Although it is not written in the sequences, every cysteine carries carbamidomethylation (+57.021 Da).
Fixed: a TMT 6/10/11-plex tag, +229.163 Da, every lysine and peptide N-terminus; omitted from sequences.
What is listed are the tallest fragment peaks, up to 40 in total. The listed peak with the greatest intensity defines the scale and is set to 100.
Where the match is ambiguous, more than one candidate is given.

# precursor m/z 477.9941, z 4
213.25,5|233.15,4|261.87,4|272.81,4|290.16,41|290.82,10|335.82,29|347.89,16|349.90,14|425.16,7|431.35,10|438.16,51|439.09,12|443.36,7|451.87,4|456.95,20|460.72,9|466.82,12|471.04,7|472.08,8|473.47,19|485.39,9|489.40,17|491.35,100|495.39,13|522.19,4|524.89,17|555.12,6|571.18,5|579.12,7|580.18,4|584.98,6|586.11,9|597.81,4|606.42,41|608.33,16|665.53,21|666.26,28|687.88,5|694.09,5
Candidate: AHPYYAGPEDGPHLR
P(correct): 99%
Modified residues: only the fixed ones; Formula: C84[13C]4H126N23[15N]O24; Monoisotopic mass: 1907.9481 Da; Precursor mass error: -0.4 ppm; Share of listed intensity explained: 69%; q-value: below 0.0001; Source protein: TBC1 domain family member 25 (Tbc1d25, A1A5B6); Position in protein: 352-366; Organism: Mus musculus; Measured neutral mass: 1907.947 Da; Stretches of unproven order: A1-H2, P8-E9, H13-R15
Annotated peaks: y(3) (425.16), y(3) 2+ (213.25), y(4) (522.19), y(4) 2+ (261.87), y(5) 2+ (290.16), y(6) 2+ (347.89), y(8) 2+ (460.72), y(9) 2+ (489.40), y(10) 2+ (524.89), y(11) 2+ (606.42), y(12) 2+ (687.88), y(13) 3+ (491.35), b(2) (438.16), b(4) 2+ (349.90), b(5) 2+ (431.35), b(6) 2+ (466.82), b(7) 2+ (495.39), b(9) 2+ (608.33), b(10) 2+ (666.26), b(2) isotope (439.09)

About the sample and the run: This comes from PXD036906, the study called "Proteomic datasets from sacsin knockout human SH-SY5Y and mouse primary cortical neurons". Taxon: Mus musculus. The enzyme used for digestion was trypsin. MS2 fragmentation method: CID. Low-resolution MS/MS; allow 0.5 m/z on fragment masses.